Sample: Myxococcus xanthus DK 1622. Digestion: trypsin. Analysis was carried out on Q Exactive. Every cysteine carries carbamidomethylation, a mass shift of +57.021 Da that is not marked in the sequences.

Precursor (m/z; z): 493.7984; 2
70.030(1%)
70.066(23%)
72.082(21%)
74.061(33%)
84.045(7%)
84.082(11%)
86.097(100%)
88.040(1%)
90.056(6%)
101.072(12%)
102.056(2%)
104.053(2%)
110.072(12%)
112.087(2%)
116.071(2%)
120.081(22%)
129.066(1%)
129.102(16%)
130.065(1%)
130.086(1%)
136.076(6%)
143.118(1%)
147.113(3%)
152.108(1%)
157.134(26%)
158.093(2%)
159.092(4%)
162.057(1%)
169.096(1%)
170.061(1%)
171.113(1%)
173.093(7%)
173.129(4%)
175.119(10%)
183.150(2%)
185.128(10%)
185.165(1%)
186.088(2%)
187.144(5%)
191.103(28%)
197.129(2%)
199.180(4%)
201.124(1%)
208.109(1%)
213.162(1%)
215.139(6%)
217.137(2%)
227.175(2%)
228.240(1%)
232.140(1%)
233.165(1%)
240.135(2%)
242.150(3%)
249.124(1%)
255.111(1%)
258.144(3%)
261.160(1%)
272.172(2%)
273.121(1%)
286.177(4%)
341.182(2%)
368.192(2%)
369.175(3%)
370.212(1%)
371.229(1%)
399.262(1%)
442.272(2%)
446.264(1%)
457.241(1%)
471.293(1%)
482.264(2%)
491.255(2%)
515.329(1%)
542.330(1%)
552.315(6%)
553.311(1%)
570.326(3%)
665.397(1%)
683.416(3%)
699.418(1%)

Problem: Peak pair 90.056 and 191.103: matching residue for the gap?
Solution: The interval measures 101.047 and matches threonine (T), residue mass 101.048.

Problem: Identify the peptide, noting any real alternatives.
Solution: ALQGSIILTA 99%

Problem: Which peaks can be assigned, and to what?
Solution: imm. T at 74.061 | imm. Q-NH3 at 84.045 | imm. L/I at 86.097 | y1 at 90.056 | imm. Q at 101.072 | a2 at 157.134 | internal QG-CO at 158.093 | y2-H2O at 173.093 | internal SI-CO at 173.129 | b2 at 185.128 | internal QG at 186.088 | internal LT-CO at 187.144 | y2 at 191.103 | internal LT-H2O at 197.129 | internal II-CO at 199.180 | internal SI at 201.124 | internal LT at 215.139 | internal II at 227.175 | internal GSI-H2O at 240.135 | internal LQ at 242.150 | internal QGS-H2O at 255.111 | internal GSI at 258.144 | internal QGS at 273.121 | y3-H2O at 286.177 | b4 at 370.212 | internal GSII at 371.229 | y4-H2O at 399.262 | b5 at 457.241 | a6 at 542.330 | b6-H2O at 552.315 | b6 at 570.326 | b7-H2O at 665.397 | b7 at 683.416

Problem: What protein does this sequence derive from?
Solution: Uncharacterized protein (MXAN_4180, Q1D4R8), residues 485 to 494.